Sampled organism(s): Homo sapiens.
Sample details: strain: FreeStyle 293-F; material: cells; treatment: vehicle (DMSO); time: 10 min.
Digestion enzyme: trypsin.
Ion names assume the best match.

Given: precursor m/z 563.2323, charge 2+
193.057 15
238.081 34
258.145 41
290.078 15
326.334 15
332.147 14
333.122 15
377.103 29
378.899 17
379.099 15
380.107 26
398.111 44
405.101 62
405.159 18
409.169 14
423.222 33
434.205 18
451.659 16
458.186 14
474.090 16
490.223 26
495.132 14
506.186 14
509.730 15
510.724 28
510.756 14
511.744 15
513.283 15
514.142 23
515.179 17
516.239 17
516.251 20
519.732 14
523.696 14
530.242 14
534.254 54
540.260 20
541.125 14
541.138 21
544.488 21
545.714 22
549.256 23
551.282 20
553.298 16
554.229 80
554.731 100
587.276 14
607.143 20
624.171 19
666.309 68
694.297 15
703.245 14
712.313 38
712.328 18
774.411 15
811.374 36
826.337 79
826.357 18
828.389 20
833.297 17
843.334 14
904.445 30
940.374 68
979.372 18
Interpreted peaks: 258.15 = y2-18; 405.16 = y6-17^2; 423.22 = y3; 534.25 = y4-17; 551.28 = y4; 554.23 = prec-18^2; 554.73 = prec-18^2+i; 666.31 = y5; 703.25 = b5; 826.34 = y6; 833.30 = b6-17; 940.37 = y7
Suggested sequence: [Carbamidomethyl]-QNC[Carbamidomethyl]DQFEK (0.90)
Formula: C45H68N14O18S
Calculated mass: 1124.4557 Da
Bond coverage: 5 of 7
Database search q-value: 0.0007
Taxon: Bos taurus
Precursor neutral mass: 1124.450 Da